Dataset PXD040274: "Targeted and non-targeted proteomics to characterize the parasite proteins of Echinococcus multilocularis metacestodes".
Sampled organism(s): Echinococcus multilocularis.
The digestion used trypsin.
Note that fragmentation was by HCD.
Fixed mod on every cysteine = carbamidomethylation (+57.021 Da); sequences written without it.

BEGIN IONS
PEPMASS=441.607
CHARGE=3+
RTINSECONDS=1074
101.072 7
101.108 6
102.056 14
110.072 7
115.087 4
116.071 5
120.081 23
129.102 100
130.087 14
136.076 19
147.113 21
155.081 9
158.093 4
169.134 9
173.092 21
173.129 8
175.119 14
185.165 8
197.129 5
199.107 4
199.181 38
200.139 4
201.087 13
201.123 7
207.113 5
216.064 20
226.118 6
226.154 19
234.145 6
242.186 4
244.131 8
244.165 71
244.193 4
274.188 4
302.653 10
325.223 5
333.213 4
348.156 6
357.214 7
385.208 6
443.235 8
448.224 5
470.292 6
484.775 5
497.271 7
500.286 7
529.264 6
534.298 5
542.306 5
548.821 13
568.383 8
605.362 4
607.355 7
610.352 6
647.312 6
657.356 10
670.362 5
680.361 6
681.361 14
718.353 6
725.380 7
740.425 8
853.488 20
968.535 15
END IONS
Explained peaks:
mz,ion
147.113,y1
244.165,y2
568.383,y5
740.425,y7
968.535,y9
484.775,y9++
548.821,y10++
605.362,y11++
470.292,b4
129.102,y1-H2O
130.087,y1-NH3
226.154,y2-H2O
325.223,y3-H2O
169.134,b3-H2O++
199.181,a2
357.214,internal-IKD
101.108,Imm-K
Interpretation: IIKDLGDKPVPK (confident)
Elemental formula: C61H107N15O17
Matched intensity: 47%
Bond coverage: 8 of 11
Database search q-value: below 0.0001
Taxon: Echinococcus multilocularis
Stretches of unproven order: G6-D7, K8-V10